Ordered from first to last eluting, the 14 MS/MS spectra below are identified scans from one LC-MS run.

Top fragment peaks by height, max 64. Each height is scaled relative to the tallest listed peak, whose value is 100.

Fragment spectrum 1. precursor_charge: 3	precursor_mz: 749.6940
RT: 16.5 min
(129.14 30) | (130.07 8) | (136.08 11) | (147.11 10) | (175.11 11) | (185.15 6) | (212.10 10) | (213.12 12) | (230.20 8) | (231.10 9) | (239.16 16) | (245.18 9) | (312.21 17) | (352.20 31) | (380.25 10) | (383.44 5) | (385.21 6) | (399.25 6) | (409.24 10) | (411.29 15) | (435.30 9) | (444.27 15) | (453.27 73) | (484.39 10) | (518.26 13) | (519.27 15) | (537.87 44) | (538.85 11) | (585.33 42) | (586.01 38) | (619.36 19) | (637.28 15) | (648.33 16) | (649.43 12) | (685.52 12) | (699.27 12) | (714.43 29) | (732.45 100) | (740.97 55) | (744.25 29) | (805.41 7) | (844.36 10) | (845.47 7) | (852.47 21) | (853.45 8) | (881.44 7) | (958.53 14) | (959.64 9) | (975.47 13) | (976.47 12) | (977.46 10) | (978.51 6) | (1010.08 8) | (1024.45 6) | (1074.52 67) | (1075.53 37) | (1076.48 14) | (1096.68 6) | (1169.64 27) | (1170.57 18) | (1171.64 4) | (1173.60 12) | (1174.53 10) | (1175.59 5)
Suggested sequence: TKEEMAPGMVVPGDGKEDTQK
Confidence: fairly high, 90%
Peak assignments: 1074.52 is y(10) or b(10) | 537.87 is y(10) 2+ or b(10) 2+ | 129.14 is y(1)-H2O | 619.36 is b(5) | 637.28 is y(12) 2+ | 975.47 is b(9) | 213.12 is b(2)-NH3 | 1173.60 is y(11) or b(11) | 212.10 is b(2)-H2O | 147.11 is y(1) | 844.36 is b(8) | 230.20 is b(2) | 805.41 is y(7)

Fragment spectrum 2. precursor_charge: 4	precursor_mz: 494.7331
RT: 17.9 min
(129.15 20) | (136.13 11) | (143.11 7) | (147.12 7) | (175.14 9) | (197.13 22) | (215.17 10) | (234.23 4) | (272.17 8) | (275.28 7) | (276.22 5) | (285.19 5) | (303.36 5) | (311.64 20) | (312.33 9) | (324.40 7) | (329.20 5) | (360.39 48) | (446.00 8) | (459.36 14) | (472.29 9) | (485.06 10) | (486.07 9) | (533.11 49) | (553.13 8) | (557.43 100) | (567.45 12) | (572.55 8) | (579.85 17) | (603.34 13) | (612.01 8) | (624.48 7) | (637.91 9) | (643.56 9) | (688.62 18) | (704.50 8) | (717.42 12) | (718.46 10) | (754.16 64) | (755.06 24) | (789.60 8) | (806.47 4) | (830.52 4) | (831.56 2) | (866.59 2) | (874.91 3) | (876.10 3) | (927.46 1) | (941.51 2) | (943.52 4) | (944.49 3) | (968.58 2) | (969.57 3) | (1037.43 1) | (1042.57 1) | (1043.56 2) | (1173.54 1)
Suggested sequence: GAVGNCVTTMVHNHYASSK
Confidence: fairly high, 90%
Peak assignments: 129.15 is b(2) or y(1)-H2O | 688.62 is y(12) 2+ | 136.13 is imm Y | 485.06 is b(6)-NH3 | 472.29 is y(8) 2+ | 637.91 is y(11) 2+ | 789.60 is y(14) 2+ | 147.12 is y(1) | 285.19 is b(4) | 234.23 is y(2) | 943.52 is y(8) | 806.47 is y(7) | 874.91 is y(16) 2+ | 944.49 is y(8) iso1 | 1042.57 is y(9) | 1173.54 is y(10)

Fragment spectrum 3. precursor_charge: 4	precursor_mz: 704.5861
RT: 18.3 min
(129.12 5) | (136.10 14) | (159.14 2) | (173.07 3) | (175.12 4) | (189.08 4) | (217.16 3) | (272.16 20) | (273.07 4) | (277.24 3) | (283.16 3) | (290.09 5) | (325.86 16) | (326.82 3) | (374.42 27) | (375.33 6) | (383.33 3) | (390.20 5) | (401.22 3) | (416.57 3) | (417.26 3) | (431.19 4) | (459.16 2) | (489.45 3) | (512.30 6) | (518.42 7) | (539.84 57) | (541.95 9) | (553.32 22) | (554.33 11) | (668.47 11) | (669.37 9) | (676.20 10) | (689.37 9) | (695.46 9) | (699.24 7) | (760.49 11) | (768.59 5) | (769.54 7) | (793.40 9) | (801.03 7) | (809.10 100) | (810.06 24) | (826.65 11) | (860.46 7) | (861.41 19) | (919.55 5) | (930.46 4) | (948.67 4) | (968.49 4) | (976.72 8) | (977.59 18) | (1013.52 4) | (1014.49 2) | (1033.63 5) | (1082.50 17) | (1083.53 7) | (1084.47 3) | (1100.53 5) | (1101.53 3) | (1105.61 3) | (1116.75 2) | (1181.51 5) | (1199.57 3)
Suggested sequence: GSPHSEVVGYSVPGQNDQGSDSIKGSAR
Confidence: fairly high, 90%
Peak assignments: 809.10 is y(16) 2+ | 539.84 is y(16) 3+ | 553.32 is y(11) 2+ | 977.59 is y(10) | 1082.50 is b(11)-H2O | 136.10 is imm Y | 760.49 is y(15) 2+ | 676.20 is b(7)-H2O | 793.40 is b(8) | 541.95 is b(11)-H2O 2+ | 1083.53 is b(11)-H2O iso1 | 518.42 is y(5) | 390.20 is y(4) | 1181.51 is b(12)-H2O | 1100.53 is b(11) | 948.67 is b(19) 2+ | 1013.52 is b(10) | 175.12 is y(1) | 1105.61 is y(11) | 1199.57 is b(12) | 489.45 is y(10) 2+ | 1101.53 is b(11) iso1 | 1014.49 is b(10) iso1

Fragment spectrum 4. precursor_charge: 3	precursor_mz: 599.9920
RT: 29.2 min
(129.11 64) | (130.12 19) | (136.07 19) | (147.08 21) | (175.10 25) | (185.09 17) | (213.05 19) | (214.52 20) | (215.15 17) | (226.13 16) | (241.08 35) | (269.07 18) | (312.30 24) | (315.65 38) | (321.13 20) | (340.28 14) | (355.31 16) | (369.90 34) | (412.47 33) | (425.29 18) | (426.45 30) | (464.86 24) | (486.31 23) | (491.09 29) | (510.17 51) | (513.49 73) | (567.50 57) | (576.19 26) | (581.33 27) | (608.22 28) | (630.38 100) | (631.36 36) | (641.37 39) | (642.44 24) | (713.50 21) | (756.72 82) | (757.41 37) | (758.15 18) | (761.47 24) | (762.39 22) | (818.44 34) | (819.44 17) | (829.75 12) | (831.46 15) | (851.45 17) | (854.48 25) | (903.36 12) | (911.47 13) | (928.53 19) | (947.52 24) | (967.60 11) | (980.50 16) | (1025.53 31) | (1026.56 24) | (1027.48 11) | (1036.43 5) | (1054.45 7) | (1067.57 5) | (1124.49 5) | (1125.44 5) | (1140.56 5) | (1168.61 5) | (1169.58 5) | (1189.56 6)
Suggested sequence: RIHFSPLESTPSTVAR
Confidence: high, 99%
Peak assignments: 630.38 is y(6) | 129.11 is a(1) | 641.37 is b(5) | 315.65 is y(6) 2+ | 631.36 is y(6) iso1 | 818.44 is y(8) | 369.90 is b(6) 2+ | 426.45 is b(7) 2+ | 491.09 is b(8) 2+ | 175.10 is y(1) | 947.52 is y(9) | 713.50 is y(7)-H2O | 321.13 is b(5) 2+ | 136.07 is b(2) 2+ | 819.44 is y(8) iso1 | 851.45 is b(7) | 980.50 is b(8) | 1140.56 is y(11)-NH3 | 1067.57 is b(9) | 1168.61 is b(10)

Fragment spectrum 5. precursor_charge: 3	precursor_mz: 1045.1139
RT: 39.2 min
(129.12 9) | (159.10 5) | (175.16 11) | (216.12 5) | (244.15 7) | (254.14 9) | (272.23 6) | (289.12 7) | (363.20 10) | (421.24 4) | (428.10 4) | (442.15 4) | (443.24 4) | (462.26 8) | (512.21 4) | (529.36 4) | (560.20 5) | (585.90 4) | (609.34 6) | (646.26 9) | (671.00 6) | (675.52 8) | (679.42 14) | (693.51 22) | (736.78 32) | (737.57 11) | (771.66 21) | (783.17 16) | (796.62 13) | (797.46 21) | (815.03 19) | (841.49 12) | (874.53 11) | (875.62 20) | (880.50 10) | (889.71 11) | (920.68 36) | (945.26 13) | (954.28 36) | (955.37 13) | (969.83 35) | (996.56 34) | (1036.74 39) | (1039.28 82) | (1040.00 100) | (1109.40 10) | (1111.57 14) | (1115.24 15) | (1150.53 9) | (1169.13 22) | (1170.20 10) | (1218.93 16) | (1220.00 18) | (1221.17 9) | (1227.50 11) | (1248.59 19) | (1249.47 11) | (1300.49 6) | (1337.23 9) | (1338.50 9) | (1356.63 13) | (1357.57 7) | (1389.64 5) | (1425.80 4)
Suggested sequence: DRMGGAITAASCNHSSSMEEGEDSTFVTSR
Confidence: fairly high, 90%
Peak assignments: 1039.28 is prec-H2O 3+ | 954.28 is b(19) 2+ | 736.78 is b(15) 2+ | 1169.13 is b(23) 2+ | 693.51 is b(14) 2+ or y(6)-NH3 | 797.46 is y(7) | 815.03 is b(17)-H2O 2+ | 1248.59 is b(13) | 1111.57 is b(22) 2+ | 1356.63 is y(12) | 175.16 is y(1) | 1227.50 is y(11) | 889.71 is b(18) 2+ | 1249.47 is b(13) iso1 | 363.20 is y(3) | 880.50 is b(18)-H2O 2+ | 1338.50 is y(12)-H2O | 254.14 is b(2)-H2O | 462.26 is y(4) | 1357.57 is y(12) iso1 | 272.23 is b(2) | 609.34 is y(5) | 560.20 is a(6) | 442.15 is b(4)-H2O

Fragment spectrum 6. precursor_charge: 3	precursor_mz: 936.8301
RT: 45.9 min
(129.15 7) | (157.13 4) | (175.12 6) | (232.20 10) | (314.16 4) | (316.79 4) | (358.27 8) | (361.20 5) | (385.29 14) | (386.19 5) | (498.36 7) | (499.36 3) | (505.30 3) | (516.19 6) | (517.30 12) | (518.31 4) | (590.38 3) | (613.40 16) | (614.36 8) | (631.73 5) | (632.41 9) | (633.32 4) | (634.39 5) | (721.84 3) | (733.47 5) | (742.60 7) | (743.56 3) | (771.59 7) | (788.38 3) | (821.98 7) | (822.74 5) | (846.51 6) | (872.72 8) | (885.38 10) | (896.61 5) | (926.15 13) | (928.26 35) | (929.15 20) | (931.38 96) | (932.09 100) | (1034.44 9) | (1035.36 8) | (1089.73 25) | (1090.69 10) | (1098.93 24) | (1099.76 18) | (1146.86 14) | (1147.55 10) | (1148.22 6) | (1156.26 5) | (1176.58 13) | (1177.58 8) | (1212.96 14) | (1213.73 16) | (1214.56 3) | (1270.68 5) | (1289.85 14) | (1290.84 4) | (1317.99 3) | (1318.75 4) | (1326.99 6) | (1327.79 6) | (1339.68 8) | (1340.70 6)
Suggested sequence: RLDIDEKPLVVQLNWNKDDREGR
Confidence: high, 99%
Peak assignments: 1098.93 is y(18) 2+ | 613.40 is b(5) | 1212.96 is y(20) 2+ | 1146.86 is b(19) 2+ | 385.29 is b(3) | 517.30 is y(4) | 232.20 is y(2) | 1147.55 is y(19)-NH3 2+ or y(19)-H2O 2+ | 1034.44 is y(17) 2+ | 632.41 is y(5) | 498.36 is b(4) | 129.15 is a(1) | 175.12 is y(1) | 1326.99 is y(22) 2+ | 386.19 is b(3) iso1 | 361.20 is y(3) | 1156.26 is y(19) 2+ | 518.31 is y(4) iso1 | 316.79 is y(5) 2+ | 157.13 is y(1)-H2O | 633.32 is y(5) iso1 | 590.38 is b(10) 2+

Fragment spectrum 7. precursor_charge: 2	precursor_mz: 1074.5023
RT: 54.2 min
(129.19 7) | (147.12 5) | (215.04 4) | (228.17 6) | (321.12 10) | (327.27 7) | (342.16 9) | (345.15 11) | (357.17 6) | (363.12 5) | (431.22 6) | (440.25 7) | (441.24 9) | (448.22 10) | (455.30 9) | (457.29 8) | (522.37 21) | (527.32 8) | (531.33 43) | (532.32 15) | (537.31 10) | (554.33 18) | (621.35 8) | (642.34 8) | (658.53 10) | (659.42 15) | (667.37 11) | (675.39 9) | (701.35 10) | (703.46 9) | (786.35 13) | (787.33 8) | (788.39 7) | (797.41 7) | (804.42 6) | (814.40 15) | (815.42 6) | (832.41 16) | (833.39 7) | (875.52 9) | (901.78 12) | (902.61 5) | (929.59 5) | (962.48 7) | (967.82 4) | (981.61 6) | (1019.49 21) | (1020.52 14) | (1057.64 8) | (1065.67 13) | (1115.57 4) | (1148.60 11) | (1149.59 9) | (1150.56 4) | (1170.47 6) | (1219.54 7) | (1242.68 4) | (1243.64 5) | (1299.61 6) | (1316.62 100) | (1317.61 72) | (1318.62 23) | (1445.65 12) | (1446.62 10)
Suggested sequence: MSSGLGGLEPAEGSSEQPLCAK
Confidence: high, 99%
Peak assignments: 1316.62 is y(13) | 1317.61 is y(13) iso1 | 531.33 is y(5) | 1019.49 is y(10) | 832.41 is b(9) | 532.32 is y(5) iso1 | 659.42 is y(6) | 814.40 is b(9)-H2O | 1020.52 is y(10) iso1 | 1065.67 is prec-H2O 2+ | 1445.65 is y(14) | 1148.60 is y(11) | 345.15 is b(4)-H2O | 321.12 is y(3) | 1446.62 is y(14) iso1 | 448.22 is a(5) | 675.39 is a(8) | 875.52 is y(8) | 1149.59 is y(11) iso1 | 703.46 is b(8) | 642.34 is y(6)-NH3 | 129.19 is y(1)-H2O | 962.48 is y(9) | 788.39 is y(7) | 833.39 is b(9) iso1 | 1219.54 is y(12) | 1299.61 is y(13)-NH3 | 804.42 is a(9) | 929.59 is b(10) | 363.12 is b(4) | 147.12 is y(1)

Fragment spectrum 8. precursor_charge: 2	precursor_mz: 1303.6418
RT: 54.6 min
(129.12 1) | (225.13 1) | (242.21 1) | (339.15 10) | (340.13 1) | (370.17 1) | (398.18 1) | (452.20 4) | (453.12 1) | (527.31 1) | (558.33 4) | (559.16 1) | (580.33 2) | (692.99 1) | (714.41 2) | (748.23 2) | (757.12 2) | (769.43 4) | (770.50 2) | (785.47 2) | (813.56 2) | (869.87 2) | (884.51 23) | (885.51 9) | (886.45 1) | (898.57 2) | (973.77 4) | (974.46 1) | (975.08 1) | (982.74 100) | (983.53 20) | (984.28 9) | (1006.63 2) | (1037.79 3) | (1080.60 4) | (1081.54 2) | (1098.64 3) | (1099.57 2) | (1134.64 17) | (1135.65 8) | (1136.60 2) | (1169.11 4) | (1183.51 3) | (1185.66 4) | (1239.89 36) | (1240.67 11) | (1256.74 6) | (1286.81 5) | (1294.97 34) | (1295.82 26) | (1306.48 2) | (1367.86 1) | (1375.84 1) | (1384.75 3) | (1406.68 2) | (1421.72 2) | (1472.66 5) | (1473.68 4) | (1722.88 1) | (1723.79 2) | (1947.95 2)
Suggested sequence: LQRELEDATETADAMNREVSSLK
Confidence: fairly high, 90%
Peak assignments: 1294.97 is prec-H2O 2+ | 884.51 is b(7) | 1134.64 is y(10) | 984.28 is y(18) 2+ | 885.51 is b(7) iso1 | 1135.65 is y(10) iso1 | 1472.66 is b(13) | 1286.81 is b(11) | 769.43 is b(6) | 1473.68 is b(13) iso1 | 1185.66 is b(10) | 770.50 is b(6) iso1 | 527.31 is b(4) | 129.12 is y(1)-H2O | 225.13 is b(2)-NH3

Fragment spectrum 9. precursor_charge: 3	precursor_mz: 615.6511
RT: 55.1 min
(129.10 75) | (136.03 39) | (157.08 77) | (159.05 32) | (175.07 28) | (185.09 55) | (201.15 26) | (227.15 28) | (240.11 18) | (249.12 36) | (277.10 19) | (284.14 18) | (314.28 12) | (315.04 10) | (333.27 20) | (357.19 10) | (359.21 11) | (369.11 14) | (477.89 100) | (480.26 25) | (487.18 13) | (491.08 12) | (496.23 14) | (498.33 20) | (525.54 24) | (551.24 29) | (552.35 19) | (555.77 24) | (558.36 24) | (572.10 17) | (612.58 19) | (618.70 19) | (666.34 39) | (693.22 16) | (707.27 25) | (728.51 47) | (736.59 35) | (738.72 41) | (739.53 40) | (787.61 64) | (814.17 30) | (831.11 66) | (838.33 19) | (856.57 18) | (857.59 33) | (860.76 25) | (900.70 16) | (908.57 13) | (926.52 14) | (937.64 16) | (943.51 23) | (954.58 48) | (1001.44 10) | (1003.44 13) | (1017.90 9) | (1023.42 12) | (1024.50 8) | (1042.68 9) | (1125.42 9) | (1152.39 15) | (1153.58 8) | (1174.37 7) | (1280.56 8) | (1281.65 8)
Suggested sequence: AISPPVKEDIEDAFSAR
Confidence: high, 99%
Peak assignments: 157.08 is a(2) or y(1)-H2O | 831.11 is y(15) 2+ | 787.61 is y(14) 2+ | 185.09 is b(2) | 738.72 is y(13) 2+ | 666.34 is y(6) | 551.24 is y(5) | 175.07 is y(1) | 480.26 is y(4) | 525.54 is y(14) 3+ or b(10) 2+ | 333.27 is y(3) | 1152.39 is y(10) | 369.11 is b(4) | 1023.42 is y(9) | 1280.56 is y(11) | 1153.58 is y(10) iso1 | 1024.50 is y(9) iso1 | 1281.65 is y(11) iso1

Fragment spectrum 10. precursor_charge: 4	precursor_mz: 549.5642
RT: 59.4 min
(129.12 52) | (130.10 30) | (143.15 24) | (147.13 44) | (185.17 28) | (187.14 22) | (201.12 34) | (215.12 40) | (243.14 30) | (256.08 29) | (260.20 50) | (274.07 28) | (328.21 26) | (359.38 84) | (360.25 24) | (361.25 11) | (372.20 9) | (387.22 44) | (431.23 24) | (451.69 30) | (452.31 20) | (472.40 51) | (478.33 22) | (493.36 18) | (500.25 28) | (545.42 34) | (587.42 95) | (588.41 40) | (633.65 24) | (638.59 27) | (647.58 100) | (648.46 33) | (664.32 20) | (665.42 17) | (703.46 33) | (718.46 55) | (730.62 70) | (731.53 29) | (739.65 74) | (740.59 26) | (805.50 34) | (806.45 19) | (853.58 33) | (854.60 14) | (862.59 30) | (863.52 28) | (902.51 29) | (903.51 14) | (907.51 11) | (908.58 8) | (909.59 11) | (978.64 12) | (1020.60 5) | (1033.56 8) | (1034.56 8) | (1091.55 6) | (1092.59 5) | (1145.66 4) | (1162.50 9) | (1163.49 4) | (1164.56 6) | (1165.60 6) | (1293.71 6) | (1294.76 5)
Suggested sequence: GSELLKKPPTLEPSMDIVLK
Confidence: high, 99%
Peak assignments: 647.58 is b(12) 2+ | 587.42 is y(5) | 359.38 is y(3) | 739.65 is b(14) 2+ | 730.62 is b(14)-H2O 2+ | 718.46 is y(6) | 129.12 is y(1)-H2O | 472.40 is y(4) | 260.20 is y(2) | 147.13 is y(1) | 387.22 is b(4) | 588.41 is y(5) iso1 | 805.50 is y(7) | 545.42 is prec-H2O 4+ | 853.58 is b(8) | 451.69 is y(8) 2+ | 243.14 is y(2)-NH3 | 862.59 is b(16) 2+ | 256.08 is b(3)-H2O | 902.51 is y(8) | 274.07 is b(3) | 500.25 is b(5) | 638.59 is b(12)-H2O 2+ | 360.25 is y(3) iso1 | 806.45 is y(7) iso1 | 493.36 is b(14) 3+ | 903.51 is y(8) iso1 | 854.60 is b(8) iso1 | 1033.56 is b(10)-H2O | 1164.56 is b(11) | 1293.71 is b(12) | 1294.76 is b(12) iso1

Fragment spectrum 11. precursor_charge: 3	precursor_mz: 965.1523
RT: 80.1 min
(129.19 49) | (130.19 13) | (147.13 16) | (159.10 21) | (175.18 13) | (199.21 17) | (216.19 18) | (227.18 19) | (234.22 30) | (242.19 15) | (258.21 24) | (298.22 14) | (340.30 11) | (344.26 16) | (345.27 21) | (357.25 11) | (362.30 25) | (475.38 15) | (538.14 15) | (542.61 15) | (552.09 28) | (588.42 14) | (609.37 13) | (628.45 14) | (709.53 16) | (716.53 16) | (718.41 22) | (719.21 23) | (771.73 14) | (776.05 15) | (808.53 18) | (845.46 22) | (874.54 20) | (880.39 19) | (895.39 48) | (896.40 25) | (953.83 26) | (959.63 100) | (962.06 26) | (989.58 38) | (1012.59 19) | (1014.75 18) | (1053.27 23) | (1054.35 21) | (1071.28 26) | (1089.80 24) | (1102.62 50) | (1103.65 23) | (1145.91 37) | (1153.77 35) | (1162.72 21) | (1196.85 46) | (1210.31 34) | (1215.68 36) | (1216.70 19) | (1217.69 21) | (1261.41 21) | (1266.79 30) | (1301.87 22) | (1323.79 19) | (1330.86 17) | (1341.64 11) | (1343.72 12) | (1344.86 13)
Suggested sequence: STSLSRLEDLLQDSMDEKEQLIQSK
Confidence: high, 99%
Peak assignments: 1102.62 is y(9) or b(10) | 129.19 is y(1)-H2O | 989.58 is b(9) | 1215.68 is b(11) | 1153.77 is b(20) 2+ | 1210.31 is b(21) 2+ | 1266.79 is b(22) 2+ | 234.22 is y(2) | 552.09 is y(9) 2+ or b(10) 2+ | 362.30 is y(3) | 1089.80 is b(19) 2+ | 258.21 is b(3)-H2O | 845.46 is y(7) | 718.41 is y(12) 2+ | 1217.69 is y(10) | 874.54 is b(8) | 1216.70 is b(11) iso1 | 216.19 is y(2)-H2O | 1330.86 is b(23) 2+ | 709.53 is y(12)-H2O 2+ | 344.26 is y(3)-H2O | 147.13 is y(1) | 716.53 is y(6) | 776.05 is y(13) 2+ | 475.38 is y(4) | 588.42 is y(5) | 609.37 is y(10) 2+ | 1343.72 is b(12)

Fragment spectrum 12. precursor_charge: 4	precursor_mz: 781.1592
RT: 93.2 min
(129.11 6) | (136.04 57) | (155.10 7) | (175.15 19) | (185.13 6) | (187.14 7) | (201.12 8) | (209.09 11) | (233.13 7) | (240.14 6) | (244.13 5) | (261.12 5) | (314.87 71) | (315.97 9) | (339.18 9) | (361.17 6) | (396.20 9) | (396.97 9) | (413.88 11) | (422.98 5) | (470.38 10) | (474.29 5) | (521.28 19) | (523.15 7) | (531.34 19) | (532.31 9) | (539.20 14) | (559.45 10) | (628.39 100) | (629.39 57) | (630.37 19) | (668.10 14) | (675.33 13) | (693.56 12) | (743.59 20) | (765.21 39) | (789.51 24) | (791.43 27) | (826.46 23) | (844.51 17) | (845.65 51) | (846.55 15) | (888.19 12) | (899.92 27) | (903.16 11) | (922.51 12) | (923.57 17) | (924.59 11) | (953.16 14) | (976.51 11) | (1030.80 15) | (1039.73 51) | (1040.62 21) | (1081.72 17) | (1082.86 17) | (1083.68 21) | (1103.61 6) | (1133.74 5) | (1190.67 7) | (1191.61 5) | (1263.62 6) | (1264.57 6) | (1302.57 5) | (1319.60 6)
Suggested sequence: TRTSIIATISPASFNLEETLSTLEYAHR
Confidence: fairly high, 90%
Peak assignments: 136.04 is imm Y | 1039.73 is y(18) 2+ | 826.46 is b(8)-H2O | 743.59 is b(7) | 175.15 is y(1) | 531.34 is a(5) | 844.51 is b(8) | 675.33 is y(5) | 693.56 is y(18) 3+ | 903.16 is y(15)-H2O 2+ | 976.51 is y(8) | 559.45 is b(5) or y(14) 3+ | 523.15 is b(10) 2+ | 1190.67 is y(10) | 240.14 is b(2)-H2O | 1319.60 is y(11) | 422.98 is b(8) 2+ | 1302.57 is y(11)-NH3 | 1191.61 is y(10) iso1

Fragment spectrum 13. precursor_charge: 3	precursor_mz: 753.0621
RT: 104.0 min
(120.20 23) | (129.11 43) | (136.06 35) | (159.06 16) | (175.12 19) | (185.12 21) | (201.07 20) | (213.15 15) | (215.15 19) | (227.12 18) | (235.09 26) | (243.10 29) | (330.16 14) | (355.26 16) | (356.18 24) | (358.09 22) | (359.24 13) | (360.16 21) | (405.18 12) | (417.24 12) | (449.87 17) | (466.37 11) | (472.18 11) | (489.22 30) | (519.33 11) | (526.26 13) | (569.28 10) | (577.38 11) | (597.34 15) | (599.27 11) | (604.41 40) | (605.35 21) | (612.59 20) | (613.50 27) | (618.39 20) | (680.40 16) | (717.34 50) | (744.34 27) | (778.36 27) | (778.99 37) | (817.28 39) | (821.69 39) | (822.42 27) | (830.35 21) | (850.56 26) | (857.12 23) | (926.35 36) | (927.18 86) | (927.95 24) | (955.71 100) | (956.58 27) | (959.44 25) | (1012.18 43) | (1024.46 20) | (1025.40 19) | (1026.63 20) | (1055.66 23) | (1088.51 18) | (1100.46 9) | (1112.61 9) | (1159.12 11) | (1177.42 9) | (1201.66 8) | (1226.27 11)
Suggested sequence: FSLGPLSPEKLEEILDEANR
Confidence: high, 99%
Peak assignments: 955.71 is y(17) 2+ | 927.18 is y(16) 2+ | 717.34 is y(6) | 1012.18 is y(18) 2+ | 604.41 is y(5) | 821.69 is y(14) 2+ | 489.22 is y(4) | 778.36 is y(13) 2+ | 235.09 is b(2) | 959.44 is y(8) | 1055.66 is y(19) 2+ | 830.35 is y(7) | 605.35 is y(5) iso1 | 360.16 is y(3) | 175.12 is y(1) | 1088.51 is y(9) | 597.34 is b(6)-H2O | 330.16 is b(3)-H2O | 405.18 is b(4) | 472.18 is y(4)-NH3 | 1201.66 is y(10)

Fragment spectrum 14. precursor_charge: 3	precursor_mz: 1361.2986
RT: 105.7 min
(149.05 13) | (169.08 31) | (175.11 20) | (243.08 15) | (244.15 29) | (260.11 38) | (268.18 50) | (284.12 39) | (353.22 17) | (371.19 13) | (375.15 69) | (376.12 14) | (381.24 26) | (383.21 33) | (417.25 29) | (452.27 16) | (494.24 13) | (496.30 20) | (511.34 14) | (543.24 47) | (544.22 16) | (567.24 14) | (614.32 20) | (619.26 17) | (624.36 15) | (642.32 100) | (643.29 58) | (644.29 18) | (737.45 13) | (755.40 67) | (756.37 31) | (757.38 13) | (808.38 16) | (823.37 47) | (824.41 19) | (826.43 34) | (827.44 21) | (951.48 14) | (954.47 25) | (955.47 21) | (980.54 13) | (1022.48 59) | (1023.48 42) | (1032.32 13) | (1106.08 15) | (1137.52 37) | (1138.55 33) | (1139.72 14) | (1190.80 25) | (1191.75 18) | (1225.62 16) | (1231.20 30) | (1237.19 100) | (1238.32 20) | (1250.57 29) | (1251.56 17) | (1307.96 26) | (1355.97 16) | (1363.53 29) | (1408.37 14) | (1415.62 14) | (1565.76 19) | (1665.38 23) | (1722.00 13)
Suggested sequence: MQDPAVLAQGQDSECEGLFHSSSISTLLDAQGFSDLER
Confidence: high, 99%
Peak assignments: 642.32 is b(6) | 375.15 is b(3) | 755.40 is b(7) | 1022.48 is y(9) | 823.37 is y(7) | 543.24 is b(5) | 1023.48 is y(9) iso1 | 260.11 is b(2) | 1137.52 is y(10) | 826.43 is b(8) | 1138.55 is y(10) iso1 | 756.37 is b(7) iso1 | 1250.57 is y(11) | 417.25 is y(3) | 1190.80 is y(22) 2+ | 954.47 is b(9) | 827.44 is b(8) iso1 | 614.32 is a(6) | 175.11 is y(1) | 824.41 is y(7) iso1 | 1251.56 is y(11) iso1 | 619.26 is y(5) | 808.38 is b(8)-H2O | 544.22 is b(5) iso1 | 624.36 is b(6)-H2O | 243.08 is b(2)-NH3 | 951.48 is y(8) | 376.12 is b(3) iso1 | 1032.32 is y(19) 2+ | 737.45 is b(7)-H2O or y(20) 3+

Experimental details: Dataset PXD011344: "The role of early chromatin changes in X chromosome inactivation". The sample material stems from Mus musculus. The peptides come from proteins digested with trypsin. The instrument in this experiment was Orbitrap Fusion; ions were fragmented by HCD. Low-resolution MS/MS; allow 0.5 m/z on fragment masses.